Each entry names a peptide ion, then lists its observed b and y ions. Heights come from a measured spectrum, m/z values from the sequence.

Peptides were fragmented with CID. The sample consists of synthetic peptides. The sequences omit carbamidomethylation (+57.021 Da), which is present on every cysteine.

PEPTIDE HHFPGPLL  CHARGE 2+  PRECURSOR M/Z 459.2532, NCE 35
245.186   2 (y2+)
275.125   9 (b2+)
337.164   28 (b6++)
342.239   8 (y3+)
393.706   100 (b7++)
399.260   4 (y4+)
422.194   11 (b3+)
496.313   17 (y5+)
576.268   12 (b5+)
643.381   7 (y6+)
673.320   3 (b6+)
786.405   5 (b7+)

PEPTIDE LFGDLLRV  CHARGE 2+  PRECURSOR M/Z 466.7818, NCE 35
261.160   28 (b2+)
274.187   6 (y2+)
318.181   3 (b3+)
387.271   10 (y3+)
408.242   23 (b7++)
410.240   5 (y7++)
433.208   5 (b4+)
500.355   8 (y4+)
546.292   5 (b5+)
615.382   4 (y5+)
659.376   3 (b6+)
672.404   100 (y6+)
815.477   2 (b7+)
819.472   7 (y7+)

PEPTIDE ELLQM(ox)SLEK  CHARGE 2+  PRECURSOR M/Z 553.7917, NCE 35
243.134   16 (b2+)
276.155   28 (y2+)
356.218   8 (b3+)
376.186   44 (y6++)
389.239   12 (y3+)
432.728   100 (y7++)
476.271   64 (y4+)
623.307   100 (y5+)
751.365   80 (y6+)
831.428   4 (b7+)
864.450   36 (y7+)
960.471   12 (b8+)

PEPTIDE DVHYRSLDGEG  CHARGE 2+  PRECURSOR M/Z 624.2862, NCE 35
262.103   2 (y3+)
352.162   13 (b3+)
377.130   2 (y4+)
379.683   2 (b6++)
436.225   9 (b7++)
448.709   1 (y8++)
493.738   42 (b8++)
515.225   14 (b4+)
517.239   85 (y9++)
522.249   10 (b9++)
566.773   28 (y10++)
577.246   8 (y6+)
586.770   100 (b10++)
671.326   7 (b5+)
733.348   16 (y7+)
758.358   3 (b6+)
871.442   14 (b7+)
896.411   33 (y8+)
986.469   11 (b8+)
1033.470   8 (y9+)
1043.490   3 (b9+)

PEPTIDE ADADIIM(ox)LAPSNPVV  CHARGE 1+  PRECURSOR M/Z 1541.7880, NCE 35
515.282   1 (y5+)
612.335   40 (y6+)
683.372   28 (y7+)
746.339   5 (b7+)
796.456   6 (y8+)
859.423   20 (b8+)
930.460   100 (b9+)
943.492   13 (y9+)
1027.513   4 (b10+)
1056.576   6 (y10+)
1114.545   6 (b11+)
1169.660   1 (y11+)
1228.588   55 (b12+)
1284.687   1 (y12+)
1325.641   3 (b13+)
1424.709   39 (b14+)

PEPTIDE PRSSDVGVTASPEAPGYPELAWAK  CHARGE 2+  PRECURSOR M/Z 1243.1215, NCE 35
404.229   6 (y3+)
428.225   1 (b4+)
475.266   4 (y4+)
543.252   31 (b5+)
577.794   4 (b12++)
588.350   12 (y5+)
642.321   14 (b6+)
666.335   7 (y12++)
699.342   7 (b7+)
714.862   3 (y13++)
717.393   1 (y6+)
758.378   1 (y14++)
798.410   21 (b8+)
814.446   47 (y7+)
836.402   1 (b17++)
844.420   4 (y16++)
884.929   3 (b18++)
899.458   7 (b9+)
922.465   1 (y18++)
949.450   6 (b19++)
970.495   21 (b10+)
971.999   22 (y19++)
977.509   8 (y8+)
1005.992   12 (b20++)
1029.513   14 (y20++)
1034.531   7 (y9+)
1041.510   21 (b21++)
1057.527   40 (b11+)
1116.545   3 (y22++)
1131.583   85 (y10+)
1134.550   15 (b22++)
1154.580   10 (b12+)
1170.069   28 (b23++)
1194.595   15 (y23++)
1202.620   69 (y11+)
1283.623   64 (b13+)
1331.663   6 (y12+)
1354.660   100 (b14+)
1428.716   53 (y13+)
1451.713   8 (b15+)
1508.734   7 (b16+)
1515.748   17 (y14+)
1586.785   8 (y15+)
1671.797   71 (b17+)
1687.833   14 (y16+)
1786.901   3 (y17+)
1843.922   8 (y18+)
1897.893   17 (b19+)
1942.991   18 (y19+)

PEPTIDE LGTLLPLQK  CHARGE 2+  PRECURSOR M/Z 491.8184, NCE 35
272.160   11 (b3+)
385.245   22 (b4+)
406.766   26 (y7++)
485.308   100 (y4+)
498.329   37 (b5+)
598.392   93 (y5+)
711.476   26 (y6+)
812.524   11 (y7+)
836.524   11 (b8+)
869.545   7 (y8+)

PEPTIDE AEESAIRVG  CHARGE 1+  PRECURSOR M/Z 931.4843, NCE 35
330.130   3 (b3+)
331.209   3 (y3+)
417.162   1 (b4+)
444.293   2 (y4+)
488.199   7 (b5+)
515.330   4 (y5+)
601.283   7 (b6+)
602.362   84 (y6+)
731.405   100 (y7+)
757.384   54 (b7+)
856.452   16 (b8+)

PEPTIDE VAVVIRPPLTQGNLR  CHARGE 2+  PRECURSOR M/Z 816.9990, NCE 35
270.181   9 (b3+)
369.250   7 (b4+)
459.267   2 (y4+)
482.334   3 (b5+)
498.285   8 (y9++)
576.336   2 (y10++)
587.326   2 (y5+)
587.869   1 (b11++)
616.380   1 (b12++)
632.878   3 (y11++)
638.435   34 (b6+)
673.401   2 (b13++)
682.412   3 (y12++)
688.374   4 (y6+)
729.943   3 (b14++)
731.946   2 (y13++)
735.488   2 (b7+)
767.465   2 (y14++)
801.458   3 (y7+)
898.510   5 (y8+)
945.624   5 (b9+)
995.563   100 (y9+)
1046.672   4 (b10+)
1151.664   1 (y10+)
1174.731   5 (b11+)
1231.752   3 (b12+)
1345.795   5 (b13+)
1458.879   11 (b14+)

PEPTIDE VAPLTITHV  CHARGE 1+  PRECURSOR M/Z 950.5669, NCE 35
356.193   17 (y3+)
469.277   6 (y4+)
482.297   3 (b5+)
570.325   12 (y5+)
595.381   6 (b6+)
696.429   7 (b7+)
780.461   100 (y7+)
833.488   74 (b8+)
851.499   14 (y8+)

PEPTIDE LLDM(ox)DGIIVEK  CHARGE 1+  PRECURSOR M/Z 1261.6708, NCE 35
375.224   3 (y3+)
488.308   31 (y4+)
489.238   2 (b4+)
601.392   3 (y5+)
604.265   9 (b5+)
658.413   100 (y6+)
661.286   15 (b6+)
773.440   9 (y7+)
774.370   35 (b7+)
887.454   25 (b8+)
920.476   46 (y8+)
986.523   23 (b9+)
1035.503   13 (y9+)
1115.565   17 (b10+)
1148.587   1 (y10+)

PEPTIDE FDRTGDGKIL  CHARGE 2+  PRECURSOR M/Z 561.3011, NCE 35
245.186   5 (y2+)
419.204   2 (b3+)
430.302   31 (y4+)
439.212   19 (b8++)
487.767   13 (y9++)
495.754   100 (b9++)
692.300   21 (b6+)
749.321   5 (b7+)
877.416   27 (b8+)

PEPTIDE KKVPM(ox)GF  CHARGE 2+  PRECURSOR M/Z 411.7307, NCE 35
166.086   16 (y1+)
223.108   16 (y2+)
257.197   11 (b2+)
300.681   11 (b5++)
329.191   26 (b6++)
356.266   58 (b3+)
370.143   16 (y3+)
467.196   100 (y4+)
566.264   26 (y5+)
600.354   5 (b5+)
657.375   11 (b6+)
694.359   32 (y6+)